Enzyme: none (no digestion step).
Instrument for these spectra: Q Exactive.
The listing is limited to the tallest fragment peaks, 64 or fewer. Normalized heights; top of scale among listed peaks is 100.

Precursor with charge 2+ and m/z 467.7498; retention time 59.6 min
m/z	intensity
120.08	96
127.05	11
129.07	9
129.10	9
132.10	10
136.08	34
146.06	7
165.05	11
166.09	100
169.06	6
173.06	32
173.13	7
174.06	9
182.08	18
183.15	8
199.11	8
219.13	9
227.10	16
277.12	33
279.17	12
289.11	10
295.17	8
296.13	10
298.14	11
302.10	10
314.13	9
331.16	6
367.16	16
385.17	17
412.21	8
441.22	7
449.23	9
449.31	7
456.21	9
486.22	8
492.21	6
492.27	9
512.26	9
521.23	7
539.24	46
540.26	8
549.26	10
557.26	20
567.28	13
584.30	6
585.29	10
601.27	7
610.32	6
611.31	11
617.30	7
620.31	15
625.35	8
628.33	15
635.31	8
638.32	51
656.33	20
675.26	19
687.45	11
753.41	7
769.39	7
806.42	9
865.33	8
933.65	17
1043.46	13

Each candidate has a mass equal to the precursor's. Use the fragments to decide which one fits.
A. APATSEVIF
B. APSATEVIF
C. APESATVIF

C, APESATVIF. b and y ions matched: 4 for A, 4 for B and 7 for C.

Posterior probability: 0.99
Explained peaks: 166.09 is y_1, 279.17 is y_2, 298.14 is b_3, 385.17 is b_4, 456.21 is b_5, 557.26 is b_6, 656.33 is b_7, 367.16 is b_4-H2O, 539.24 is b_6-H2O, 638.32 is b_7-H2O, 628.33 is a_7, 296.13 is int(PES-H2O), 314.13 is int(PES), 486.22 is int(PESAT), 585.29 is int(PESATV)